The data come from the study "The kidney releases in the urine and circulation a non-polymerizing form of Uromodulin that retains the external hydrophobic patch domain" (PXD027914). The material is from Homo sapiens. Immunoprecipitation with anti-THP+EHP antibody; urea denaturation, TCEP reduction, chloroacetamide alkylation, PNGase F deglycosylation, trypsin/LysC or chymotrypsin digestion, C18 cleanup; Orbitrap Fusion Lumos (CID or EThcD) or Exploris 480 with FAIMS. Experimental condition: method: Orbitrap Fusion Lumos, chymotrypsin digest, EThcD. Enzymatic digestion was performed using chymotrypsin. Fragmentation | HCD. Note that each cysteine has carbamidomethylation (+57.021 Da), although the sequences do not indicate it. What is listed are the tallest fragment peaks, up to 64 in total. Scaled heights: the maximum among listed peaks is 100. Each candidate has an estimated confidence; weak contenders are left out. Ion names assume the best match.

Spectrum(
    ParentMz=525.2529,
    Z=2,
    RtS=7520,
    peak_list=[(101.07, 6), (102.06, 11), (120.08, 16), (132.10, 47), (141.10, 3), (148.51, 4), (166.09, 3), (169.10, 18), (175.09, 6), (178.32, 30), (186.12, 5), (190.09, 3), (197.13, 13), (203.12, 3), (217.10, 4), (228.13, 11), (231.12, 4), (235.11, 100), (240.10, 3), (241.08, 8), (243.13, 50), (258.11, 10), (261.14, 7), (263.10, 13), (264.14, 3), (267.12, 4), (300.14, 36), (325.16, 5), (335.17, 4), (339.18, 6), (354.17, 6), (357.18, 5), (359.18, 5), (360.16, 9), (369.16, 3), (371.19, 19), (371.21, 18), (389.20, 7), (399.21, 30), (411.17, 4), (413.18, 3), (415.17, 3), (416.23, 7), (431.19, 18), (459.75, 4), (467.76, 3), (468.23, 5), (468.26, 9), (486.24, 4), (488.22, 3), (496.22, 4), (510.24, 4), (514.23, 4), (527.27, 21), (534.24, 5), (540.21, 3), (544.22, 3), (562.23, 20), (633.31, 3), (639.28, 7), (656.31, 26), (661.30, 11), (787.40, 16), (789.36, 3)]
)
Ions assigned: y1 +L at 132.10 | y2 +E at 261.14 | y3 +Q at 389.20 | y7 at 787.40 | b2 +DF at 263.10 | b3 +P at 360.16 | b4 +A at 431.19 | b5 +M at 562.23 | b6 +V at 661.30 | b7 +Q at 789.36 | y2-18 at 243.13 | y3-18 at 371.19 | b4-18 at 413.18 | b5-18 at 544.22 | a2 at 235.11 | a5 at 534.24 | a6 at 633.31 | internal PA-28 at 141.10 | internal PA at 169.10 | internal MV-28 at 203.12 | internal VQ at 228.13 | internal MV at 231.12 | internal QE-18 at 240.10 | internal QE at 258.11 | internal PAM at 300.14 | internal VQE at 357.18 | internal MVQ at 359.18 | internal PAMV at 399.21 | internal MVQE at 488.22 | internal PAMVQ at 527.27 | internal PAMVQE at 656.31 | imm. Q at 101.07 | imm. E at 102.06 | imm. F at 120.08
Best candidate: DFPAMVQEL
Probability: 0.99
Close rivals: -
Chemical formula: C47H72N10O15S; Monoisotopic mass: 1048.4899 Da; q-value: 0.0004; Taxon: Homo sapiens; Observed mass: 1048.491 Da; Order not shown by the fragments: D1-F2